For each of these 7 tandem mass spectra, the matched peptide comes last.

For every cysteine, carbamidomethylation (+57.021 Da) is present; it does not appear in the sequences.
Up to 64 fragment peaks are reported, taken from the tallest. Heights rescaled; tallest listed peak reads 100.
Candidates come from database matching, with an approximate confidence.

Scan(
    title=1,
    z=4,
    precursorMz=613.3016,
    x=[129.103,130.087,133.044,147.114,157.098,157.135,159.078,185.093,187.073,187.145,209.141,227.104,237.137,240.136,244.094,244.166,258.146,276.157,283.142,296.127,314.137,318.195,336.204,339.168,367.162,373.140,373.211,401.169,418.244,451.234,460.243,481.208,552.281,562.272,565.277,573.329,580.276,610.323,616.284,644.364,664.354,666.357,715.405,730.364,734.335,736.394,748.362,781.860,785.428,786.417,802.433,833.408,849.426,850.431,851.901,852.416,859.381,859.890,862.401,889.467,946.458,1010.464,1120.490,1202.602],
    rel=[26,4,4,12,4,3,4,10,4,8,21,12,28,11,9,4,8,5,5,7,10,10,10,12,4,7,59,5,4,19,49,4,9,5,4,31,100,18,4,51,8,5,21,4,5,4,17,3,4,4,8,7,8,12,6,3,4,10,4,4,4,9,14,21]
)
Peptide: HVVDEPANEEKPSESSAALSPEK
Confidence: confident, 99%
PTMs: none; Elemental formula: C103H164N28O41
Assigned peaks:
580.276	b5
373.211	y3
644.364	y6
460.243	y4
573.329	y5
237.137	b2
129.103	y1-18
209.141	a2
1202.602	y12
715.405	y7
451.234	b4
748.362	b7
1120.490	b10
147.114	y1
227.104	int EP
339.168	b6^2+
185.093	int PS
318.195	b3-18
314.137	int PSE
336.204	b3
859.890	b16-17^2+
244.094	int NE
552.281	a5
802.433	y8
258.146	y2-18
296.127	int PSE-18
373.140	int NEE
851.901	y16^2+
562.272	b5-18
276.157	y2
401.169	int PSES
283.142	int PAN
889.467	y9
862.401	b8
730.364	y14^2+
159.078	int SA
157.098	int PS-28
859.381	b16-18^2+
130.087	y1-17
616.284	b11-17^2+

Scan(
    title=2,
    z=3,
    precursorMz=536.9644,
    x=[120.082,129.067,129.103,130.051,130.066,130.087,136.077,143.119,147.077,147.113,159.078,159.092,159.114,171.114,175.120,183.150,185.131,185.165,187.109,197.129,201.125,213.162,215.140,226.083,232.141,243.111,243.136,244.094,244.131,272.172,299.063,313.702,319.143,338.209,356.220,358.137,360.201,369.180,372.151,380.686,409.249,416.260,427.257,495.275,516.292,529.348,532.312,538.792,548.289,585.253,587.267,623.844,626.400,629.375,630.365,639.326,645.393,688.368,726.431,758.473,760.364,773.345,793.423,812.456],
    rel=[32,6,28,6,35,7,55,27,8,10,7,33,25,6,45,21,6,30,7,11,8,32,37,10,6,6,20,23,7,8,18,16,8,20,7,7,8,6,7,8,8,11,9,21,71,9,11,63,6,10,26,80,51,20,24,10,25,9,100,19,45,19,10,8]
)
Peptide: EIIAVNQDPLGVQGR
Confidence: confident, 99%
PTMs: none; Elemental formula: C69H117N21O23
Assigned peaks:
726.431	y7
516.292	y5
175.120	y1
215.140	a2
629.375	y6
243.136	b2
338.209	b3-18
427.257	b4
360.201	y3
409.249	b4-18
358.137	int NQD
356.220	b3
232.141	y2

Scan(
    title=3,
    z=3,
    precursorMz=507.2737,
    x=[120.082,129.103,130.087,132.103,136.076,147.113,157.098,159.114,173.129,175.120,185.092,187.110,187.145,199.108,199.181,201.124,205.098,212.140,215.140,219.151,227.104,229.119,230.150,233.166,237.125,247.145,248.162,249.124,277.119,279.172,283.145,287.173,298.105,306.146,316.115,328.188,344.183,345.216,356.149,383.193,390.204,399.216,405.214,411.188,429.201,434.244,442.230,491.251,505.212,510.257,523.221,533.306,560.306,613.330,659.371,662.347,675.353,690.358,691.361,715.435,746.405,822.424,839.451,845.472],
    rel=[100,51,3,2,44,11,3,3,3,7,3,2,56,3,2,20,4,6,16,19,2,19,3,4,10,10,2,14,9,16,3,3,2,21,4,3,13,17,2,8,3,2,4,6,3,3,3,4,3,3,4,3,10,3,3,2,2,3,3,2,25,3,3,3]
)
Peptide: EADIVFVSVNTPTK
Confidence: confident, 99%
PTMs: none; Elemental formula: C68H110N16O23
Assigned peaks:
120.082	imm. F
129.103	y1-18
746.405	y7
345.216	y3
147.113	y1
560.306	y5
411.188	b4-18
316.115	b3
510.257	b5-18
845.472	y8
130.087	y1-17
659.371	y6
230.150	y2-18
328.188	y3-17
429.201	b4
248.162	y2
298.105	b3-18

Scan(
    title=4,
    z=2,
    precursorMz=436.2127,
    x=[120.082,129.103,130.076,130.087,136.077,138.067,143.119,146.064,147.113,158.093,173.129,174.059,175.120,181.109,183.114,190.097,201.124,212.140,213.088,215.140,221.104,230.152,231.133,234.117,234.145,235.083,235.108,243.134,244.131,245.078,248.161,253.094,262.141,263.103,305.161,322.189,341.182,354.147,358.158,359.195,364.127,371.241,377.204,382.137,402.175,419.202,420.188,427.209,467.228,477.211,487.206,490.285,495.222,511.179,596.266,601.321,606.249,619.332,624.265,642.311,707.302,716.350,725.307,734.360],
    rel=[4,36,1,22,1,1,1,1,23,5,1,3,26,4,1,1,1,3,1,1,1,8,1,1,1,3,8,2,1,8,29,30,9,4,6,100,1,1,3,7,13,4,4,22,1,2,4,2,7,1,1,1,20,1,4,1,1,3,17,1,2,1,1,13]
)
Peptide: HDEIETK
Confidence: confident, 99%
PTMs: none; Elemental formula: C36H58N10O15
Assigned peaks:
129.103	y1-18
253.094	b2
248.161	y2
147.113	y1
382.137	b3
130.087	y1-17
495.222	b4
624.265	b5
734.360	y6
364.127	b3-18
230.152	y2-18
245.078	int DE
359.195	y3-18
467.228	a4
596.266	a5
377.204	y3
619.332	y5
235.083	b2-18
707.302	b6-18
243.134	int EI
427.209	precursor-18^2+
490.285	y4
606.249	b5-18
601.321	y5-18
477.211	b4-18
487.206	int DEIE
716.350	y6-18
725.307	b6
215.140	int EI-28
231.133	y2-17

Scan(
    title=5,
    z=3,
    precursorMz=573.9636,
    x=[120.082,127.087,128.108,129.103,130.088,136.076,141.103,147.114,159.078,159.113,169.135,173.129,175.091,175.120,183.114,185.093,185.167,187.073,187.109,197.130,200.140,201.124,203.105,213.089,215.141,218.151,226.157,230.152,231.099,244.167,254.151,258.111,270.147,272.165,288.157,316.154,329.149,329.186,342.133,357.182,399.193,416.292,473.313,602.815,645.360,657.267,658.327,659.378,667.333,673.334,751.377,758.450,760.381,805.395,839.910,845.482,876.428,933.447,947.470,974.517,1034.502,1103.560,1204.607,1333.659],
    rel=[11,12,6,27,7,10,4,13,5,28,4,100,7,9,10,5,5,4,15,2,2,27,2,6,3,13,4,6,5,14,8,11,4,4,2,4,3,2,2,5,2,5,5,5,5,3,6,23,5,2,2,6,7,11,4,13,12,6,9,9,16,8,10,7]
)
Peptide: SISVETEESVGETKPK
Confidence: confident, 99%
PTMs: none; Elemental formula: C72H122N18O30
Assigned peaks:
173.129	a2
159.113	int SV-28
129.103	y1-18
201.124	b2
659.378	y6
187.109	int SV
244.167	y2
845.482	y8
147.114	y1
1204.607	y11
183.114	b2-18
974.517	y9
1103.560	y10
760.381	y14^2+
130.088	y1-17
1333.659	y12
758.450	y7
230.152	int TK
213.089	int ET-18
658.327	y12-18^2+
231.099	int ET
667.333	y12^2+
473.313	y4
602.815	y11^2+
159.078	int GE-28
226.157	y2-18
270.147	b3-18
316.154	int SVE
187.073	int GE
751.377	y14-18^2+
288.157	b3
203.105	int ET-28

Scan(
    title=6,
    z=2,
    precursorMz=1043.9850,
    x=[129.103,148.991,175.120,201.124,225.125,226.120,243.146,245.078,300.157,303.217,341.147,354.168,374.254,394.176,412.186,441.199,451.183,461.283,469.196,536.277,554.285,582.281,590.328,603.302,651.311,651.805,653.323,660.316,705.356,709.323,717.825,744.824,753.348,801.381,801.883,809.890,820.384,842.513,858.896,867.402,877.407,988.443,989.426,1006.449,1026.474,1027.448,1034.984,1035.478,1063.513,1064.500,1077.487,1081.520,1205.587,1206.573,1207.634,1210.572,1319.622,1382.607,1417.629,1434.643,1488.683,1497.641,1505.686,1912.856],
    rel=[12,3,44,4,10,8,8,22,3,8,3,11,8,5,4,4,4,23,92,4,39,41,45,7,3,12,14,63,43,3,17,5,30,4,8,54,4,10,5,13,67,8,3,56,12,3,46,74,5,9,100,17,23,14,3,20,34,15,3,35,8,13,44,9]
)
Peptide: [Gln->pyro-Glu]-QLEDIADNKAEGDDESAKR
Confidence: confident, 99%
PTMs: cyclisation to pyroglutamate on the N-terminus; Elemental formula: C84H135N25O37
Assigned peaks:
1077.487	y10
469.196	b4
1035.478	precursor-17^2+
877.407	y8
660.316	y12^2+
1006.449	y9
809.890	y15^2+
1034.984	precursor-18^2+
590.328	y5
1505.686	y14
175.120	y1
705.356	y6
582.281	b5
554.285	a5
1434.643	y13
1319.622	y12
753.348	y14^2+
461.283	y4
1205.587	y11
245.078	int ED
1210.572	b11
717.825	y13^2+
1081.520	b10
1382.607	b13
653.323	b6
867.402	y16^2+
1497.641	b14
651.805	y12-17^2+
354.168	b3
225.125	b2
1912.856	b18
1064.500	b10-17
303.217	y2
988.443	y9-18
374.254	y3
243.146	int NK
603.302	y11^2+
1063.513	b10-18
858.896	y16-17^2+
820.384	y7
801.381	y15-17^2+
441.199	a4
451.183	b4-18
1417.629	y13-17
300.157	int DIA
651.311	y12-18^2+
989.426	y9-17
709.323	y13-17^2+

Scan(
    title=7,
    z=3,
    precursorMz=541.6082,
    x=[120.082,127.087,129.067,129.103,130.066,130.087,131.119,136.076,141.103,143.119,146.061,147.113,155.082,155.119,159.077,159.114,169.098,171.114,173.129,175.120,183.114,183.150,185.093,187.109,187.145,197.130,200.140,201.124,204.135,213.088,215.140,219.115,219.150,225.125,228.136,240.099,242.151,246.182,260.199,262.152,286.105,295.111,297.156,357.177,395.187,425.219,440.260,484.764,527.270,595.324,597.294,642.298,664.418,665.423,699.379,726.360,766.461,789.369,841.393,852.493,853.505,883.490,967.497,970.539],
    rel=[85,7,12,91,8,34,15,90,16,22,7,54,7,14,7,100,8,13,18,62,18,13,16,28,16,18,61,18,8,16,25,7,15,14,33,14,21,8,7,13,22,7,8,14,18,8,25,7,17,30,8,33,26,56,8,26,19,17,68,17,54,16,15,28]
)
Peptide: SVDSTYSSTLLNHAK
Confidence: fairly confident, 90%
PTMs: none; Elemental formula: C69H111N19O26
Assigned peaks:
159.114	a2
129.103	y1-18
136.076	imm. Y
200.140	y2-18
147.113	y1
130.087	y1-17
187.109	b2
970.539	y9
201.124	y2-17
883.490	y8
169.098	b2-18

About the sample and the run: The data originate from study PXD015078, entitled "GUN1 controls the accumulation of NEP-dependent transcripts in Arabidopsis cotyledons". The sample derives from Arabidopsis thaliana. The protein sample was treated with trypsin for digestion. Acquisition instrument: Q Exactive.